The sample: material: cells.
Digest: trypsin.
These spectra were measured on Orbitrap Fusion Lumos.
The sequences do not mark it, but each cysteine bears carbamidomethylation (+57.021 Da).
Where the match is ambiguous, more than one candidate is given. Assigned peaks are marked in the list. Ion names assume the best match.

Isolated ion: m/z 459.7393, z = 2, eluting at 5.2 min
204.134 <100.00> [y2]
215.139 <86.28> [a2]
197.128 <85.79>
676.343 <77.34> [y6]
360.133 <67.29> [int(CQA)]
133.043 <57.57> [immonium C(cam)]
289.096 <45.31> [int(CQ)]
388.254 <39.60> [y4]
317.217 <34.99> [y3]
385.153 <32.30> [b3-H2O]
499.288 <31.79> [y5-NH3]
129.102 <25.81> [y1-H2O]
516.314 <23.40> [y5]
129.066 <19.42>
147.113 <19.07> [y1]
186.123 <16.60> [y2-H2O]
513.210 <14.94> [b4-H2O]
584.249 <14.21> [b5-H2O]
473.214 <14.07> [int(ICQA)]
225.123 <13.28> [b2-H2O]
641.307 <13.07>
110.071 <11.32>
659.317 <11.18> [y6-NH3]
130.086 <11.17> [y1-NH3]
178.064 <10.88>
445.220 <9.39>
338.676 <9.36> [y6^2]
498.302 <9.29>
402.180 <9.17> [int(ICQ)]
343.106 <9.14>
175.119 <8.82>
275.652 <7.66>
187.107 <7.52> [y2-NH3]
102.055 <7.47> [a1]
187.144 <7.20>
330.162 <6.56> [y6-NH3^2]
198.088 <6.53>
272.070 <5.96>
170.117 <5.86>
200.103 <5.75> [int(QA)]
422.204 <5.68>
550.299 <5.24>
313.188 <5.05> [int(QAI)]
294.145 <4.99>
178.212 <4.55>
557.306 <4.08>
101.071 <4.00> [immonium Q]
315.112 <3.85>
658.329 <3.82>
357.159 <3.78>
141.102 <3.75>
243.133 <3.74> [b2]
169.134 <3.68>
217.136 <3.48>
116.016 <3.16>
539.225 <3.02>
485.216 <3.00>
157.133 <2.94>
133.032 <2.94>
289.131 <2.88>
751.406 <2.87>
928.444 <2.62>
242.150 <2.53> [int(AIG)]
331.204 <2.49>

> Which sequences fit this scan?
1. EICQAIGK - 0.99

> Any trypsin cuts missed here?
No site was missed.

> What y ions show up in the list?
y1, y2, y3, y4, y5 and y6.